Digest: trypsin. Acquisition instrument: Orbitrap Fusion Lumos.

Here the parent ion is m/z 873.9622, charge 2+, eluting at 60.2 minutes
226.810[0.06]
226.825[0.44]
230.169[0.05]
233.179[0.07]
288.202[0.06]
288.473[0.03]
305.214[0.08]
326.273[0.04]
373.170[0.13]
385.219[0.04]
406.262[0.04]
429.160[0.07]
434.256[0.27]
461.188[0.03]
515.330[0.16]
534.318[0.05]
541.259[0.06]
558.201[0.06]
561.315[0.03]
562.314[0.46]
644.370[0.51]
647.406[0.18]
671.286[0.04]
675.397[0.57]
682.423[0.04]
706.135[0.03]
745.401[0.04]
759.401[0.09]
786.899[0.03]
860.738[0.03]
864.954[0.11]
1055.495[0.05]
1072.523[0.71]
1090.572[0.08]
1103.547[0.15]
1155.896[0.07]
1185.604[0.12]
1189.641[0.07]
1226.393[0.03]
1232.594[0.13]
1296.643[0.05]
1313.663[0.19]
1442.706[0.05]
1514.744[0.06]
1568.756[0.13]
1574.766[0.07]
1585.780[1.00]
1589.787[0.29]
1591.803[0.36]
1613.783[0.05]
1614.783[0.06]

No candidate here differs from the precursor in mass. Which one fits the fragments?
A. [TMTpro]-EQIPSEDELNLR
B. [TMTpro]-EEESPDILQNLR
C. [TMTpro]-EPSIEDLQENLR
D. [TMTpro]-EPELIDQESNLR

[TMTpro]-EQIPSEDELNLR, choice A. Matching b and y ions: 12 for A, 3 for B, 3 for C and 3 for D.

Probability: 0.99
Peak labels: 288.202: y2 | 305.214: cleaved tag | 385.219: y3-NH3 | 406.262: a1 | 429.160: internal PSED | 434.256: b1 | 515.330: y4 | 534.318: a2 | 558.201: internal PSEDE | 562.314: b2 | 644.370: y5 | 647.406: a3 | 671.286: internal PSEDEL | 675.397: b3 | 759.401: y6 | 864.954: precursor-H2O 2+ | 1055.495: y9-NH3 | 1072.523: y9 | 1103.547: b7 | 1185.604: y10 | 1232.594: b8 | 1296.643: y11-NH3 | 1313.663: y11